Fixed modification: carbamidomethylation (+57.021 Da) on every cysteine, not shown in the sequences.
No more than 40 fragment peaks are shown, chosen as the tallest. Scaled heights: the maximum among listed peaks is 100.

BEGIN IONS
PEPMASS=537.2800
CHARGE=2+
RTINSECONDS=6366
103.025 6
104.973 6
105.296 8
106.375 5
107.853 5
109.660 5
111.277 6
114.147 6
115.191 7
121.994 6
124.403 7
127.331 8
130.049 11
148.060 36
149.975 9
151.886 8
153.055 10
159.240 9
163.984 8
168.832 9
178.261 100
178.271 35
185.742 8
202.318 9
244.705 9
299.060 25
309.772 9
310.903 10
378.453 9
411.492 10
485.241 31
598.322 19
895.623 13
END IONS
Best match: [Gln->pyro-Glu]-QLLM[Oxidation]LQSLE, 90%
Modifications: cyclisation to pyroglutamate on the N-terminus and oxidation on M4 | Matched intensity: 21% | Protein: AP complex subunit sigma (AP2S1, A0A2I3MHF3) | Precursor neutral mass: 1072.545 Da | Stretches of unproven order: Q1-M4, Q6-L8
Assignments: 148.06 -> y1+, 485.24 -> b4+, 598.32 -> b5+, 130.05 -> y1-H2O+

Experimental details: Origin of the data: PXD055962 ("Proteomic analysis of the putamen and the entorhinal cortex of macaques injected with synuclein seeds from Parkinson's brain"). Recorded for this sample: organism: Papio (baboon). Protein digestion was performed with trypsin. Mass spectrometer: Orbitrap Fusion Lumos. Fragmentation method: HCD.